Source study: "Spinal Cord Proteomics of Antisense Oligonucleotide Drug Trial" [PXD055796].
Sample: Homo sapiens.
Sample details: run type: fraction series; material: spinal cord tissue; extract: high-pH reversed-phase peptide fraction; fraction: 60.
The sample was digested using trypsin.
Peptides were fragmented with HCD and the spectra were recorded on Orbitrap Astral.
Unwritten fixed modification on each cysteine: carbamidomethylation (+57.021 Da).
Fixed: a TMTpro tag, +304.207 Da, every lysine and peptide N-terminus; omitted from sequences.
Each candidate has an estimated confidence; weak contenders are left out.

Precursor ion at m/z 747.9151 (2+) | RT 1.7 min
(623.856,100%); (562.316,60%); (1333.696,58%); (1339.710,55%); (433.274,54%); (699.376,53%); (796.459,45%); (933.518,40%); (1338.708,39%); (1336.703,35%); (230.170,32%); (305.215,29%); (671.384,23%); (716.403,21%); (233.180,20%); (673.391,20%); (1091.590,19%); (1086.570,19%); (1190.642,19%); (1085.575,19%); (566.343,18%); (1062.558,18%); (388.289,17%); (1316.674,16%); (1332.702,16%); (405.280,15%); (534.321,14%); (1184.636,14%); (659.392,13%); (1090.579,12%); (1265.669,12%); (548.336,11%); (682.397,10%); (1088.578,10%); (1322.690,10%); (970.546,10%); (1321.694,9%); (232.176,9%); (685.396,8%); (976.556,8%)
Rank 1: QEHKDVM, almost certain
Modifications: only the fixed ones; Monoisotopic mass: 1493.8157 Da; Mass error: -0.1 ppm; Bond coverage: 6 of 6; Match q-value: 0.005; Source protein: Glial fibrillary acidic protein (GFAP, P14136); Location: 426-432; Precursor neutral mass: 1493.816 Da
Peak annotations:
intact tag	305.22
a1	405.28
b1	433.27
a2	534.32
internal KD	548.34
b2	562.32
b4++	566.34
b5++	623.86
a3	671.38
b6++	673.39
internal HKD	685.40
b3	699.38
y4	796.46
y5	933.52
y6	1062.56